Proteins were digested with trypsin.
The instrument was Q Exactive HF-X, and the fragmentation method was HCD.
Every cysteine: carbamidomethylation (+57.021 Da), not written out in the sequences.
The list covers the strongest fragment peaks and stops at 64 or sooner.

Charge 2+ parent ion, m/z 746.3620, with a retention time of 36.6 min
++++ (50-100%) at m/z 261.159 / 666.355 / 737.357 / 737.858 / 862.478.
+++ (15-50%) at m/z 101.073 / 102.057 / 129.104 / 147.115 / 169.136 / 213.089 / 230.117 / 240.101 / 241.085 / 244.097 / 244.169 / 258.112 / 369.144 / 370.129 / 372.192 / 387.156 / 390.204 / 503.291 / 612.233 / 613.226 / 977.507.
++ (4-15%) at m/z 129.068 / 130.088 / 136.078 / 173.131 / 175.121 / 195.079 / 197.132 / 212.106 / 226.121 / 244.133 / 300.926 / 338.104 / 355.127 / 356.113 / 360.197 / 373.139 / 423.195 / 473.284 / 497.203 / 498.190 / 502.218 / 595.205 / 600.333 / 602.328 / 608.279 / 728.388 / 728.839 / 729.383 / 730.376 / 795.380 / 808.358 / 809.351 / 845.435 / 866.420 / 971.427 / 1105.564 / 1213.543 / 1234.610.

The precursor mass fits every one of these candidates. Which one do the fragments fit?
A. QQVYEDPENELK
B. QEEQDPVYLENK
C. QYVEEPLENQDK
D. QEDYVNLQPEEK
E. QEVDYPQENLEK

Pick B, QEEQDPVYLENK.

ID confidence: 0.99
Annotation: a1 = 101.073 | Imm-E = 102.057 | y1-H2O = 129.104 | y1-NH3 = 130.088 | Imm-Y = 136.078 | y1 = 147.115 | internal-PV-CO = 169.136 | internal-PV = 197.132 | internal-DP = 213.089 | a2 = 230.117 | b2-H2O = 240.101 | b2-NH3 = 241.085 | internal-QD = 244.097 | y2-NH3 = 244.133 | b2 = 258.112 | y2 = 261.159 | internal-EQD-H2O = 355.127 | internal-PVY = 360.197 | b3-H2O = 369.144 | b3-NH3 = 370.129 | y3-H2O = 372.192 | internal-EQD = 373.139 | b3 = 387.156 | y3 = 390.204 | internal-PVYL = 473.284 | b4-H2O = 497.203 | b4-NH3 = 498.190 | y4 = 503.291 | internal-PVYLE = 602.328 | b5-H2O = 612.233 | y5 = 666.355 | p-H2O^2 = 737.357 | p-H2O^2 iso1 = 737.858 | b7-H2O = 808.358 | y7 = 862.478 | b8-H2O = 971.427 | y8 = 977.507 | y9 = 1105.564 | b10-H2O = 1213.543 | y10 = 1234.610